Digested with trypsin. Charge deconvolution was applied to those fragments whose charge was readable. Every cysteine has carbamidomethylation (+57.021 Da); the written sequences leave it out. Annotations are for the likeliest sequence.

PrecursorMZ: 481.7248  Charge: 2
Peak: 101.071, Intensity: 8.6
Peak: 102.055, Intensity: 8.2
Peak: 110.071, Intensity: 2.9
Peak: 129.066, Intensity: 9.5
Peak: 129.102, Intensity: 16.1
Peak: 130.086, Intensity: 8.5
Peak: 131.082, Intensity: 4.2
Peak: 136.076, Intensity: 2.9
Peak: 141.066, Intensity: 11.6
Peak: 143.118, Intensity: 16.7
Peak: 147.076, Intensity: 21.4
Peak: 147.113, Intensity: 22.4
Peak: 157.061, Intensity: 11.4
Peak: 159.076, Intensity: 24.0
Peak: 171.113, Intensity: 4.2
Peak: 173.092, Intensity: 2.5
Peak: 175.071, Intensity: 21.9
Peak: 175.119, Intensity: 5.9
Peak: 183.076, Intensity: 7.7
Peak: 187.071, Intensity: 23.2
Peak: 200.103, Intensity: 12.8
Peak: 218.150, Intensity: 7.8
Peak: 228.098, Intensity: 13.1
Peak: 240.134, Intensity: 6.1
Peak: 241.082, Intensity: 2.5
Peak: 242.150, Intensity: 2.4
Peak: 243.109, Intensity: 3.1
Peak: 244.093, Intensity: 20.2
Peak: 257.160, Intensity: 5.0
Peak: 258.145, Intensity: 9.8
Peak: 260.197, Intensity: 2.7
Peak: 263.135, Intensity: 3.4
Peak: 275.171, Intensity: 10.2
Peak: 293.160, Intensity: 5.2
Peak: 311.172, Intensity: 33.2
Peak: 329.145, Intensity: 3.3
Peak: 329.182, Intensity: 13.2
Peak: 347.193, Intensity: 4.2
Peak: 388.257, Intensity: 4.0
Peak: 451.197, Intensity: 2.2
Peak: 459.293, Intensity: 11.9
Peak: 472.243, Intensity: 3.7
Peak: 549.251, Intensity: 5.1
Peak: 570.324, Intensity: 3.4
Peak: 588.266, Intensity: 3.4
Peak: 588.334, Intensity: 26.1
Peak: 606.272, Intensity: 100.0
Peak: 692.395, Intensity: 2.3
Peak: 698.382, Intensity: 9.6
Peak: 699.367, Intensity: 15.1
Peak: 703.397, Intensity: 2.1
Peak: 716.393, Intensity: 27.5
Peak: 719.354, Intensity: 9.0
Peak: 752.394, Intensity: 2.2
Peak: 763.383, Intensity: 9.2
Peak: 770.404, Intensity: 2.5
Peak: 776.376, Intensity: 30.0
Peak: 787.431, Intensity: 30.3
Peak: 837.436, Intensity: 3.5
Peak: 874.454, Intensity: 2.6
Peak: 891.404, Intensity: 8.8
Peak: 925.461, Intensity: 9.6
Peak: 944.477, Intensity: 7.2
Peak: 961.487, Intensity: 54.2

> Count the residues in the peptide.
Peptide length = 10 residues.

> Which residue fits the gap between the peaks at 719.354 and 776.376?
Observed difference: 57.022. Matching residue: glycine (G). Residue mass: 57.021.

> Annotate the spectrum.
- y1 +K, 147.113
- y2 +A, 218.150
- y3 +E, 347.193
- y5 +SD, 549.251
- y6 +G, 606.272
- y7 +I, 719.354
- y8 +G, 776.376
- y9 +D, 891.404
- b2 +AD, 187.071
- b3 +G, 244.093
- y1-H2O, 129.102
- y1-NH3, 130.086
- y3-H2O, 329.182
- y6-H2O, 588.266
- a2, 159.076
- int IGS-H2O, 240.134
- int IGS, 258.145
- imm E, 102.055

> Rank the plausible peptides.
ADGIGSDEAK (0.99)

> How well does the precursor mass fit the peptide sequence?
-0.2 ppm, based on a calculated m/z of 481.7249.

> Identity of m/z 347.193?
You are looking at y3 at m/z 347.193, which corresponds to the last 3 residues (EAK), charge 1+.

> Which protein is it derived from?
Cleavage and polyadenylation specificity factor subunit 6 (LOC104229894, A0A1U7WQR0, Nicotiana sylvestris), residues 90 to 99; it is shared, with other genes numbering 1.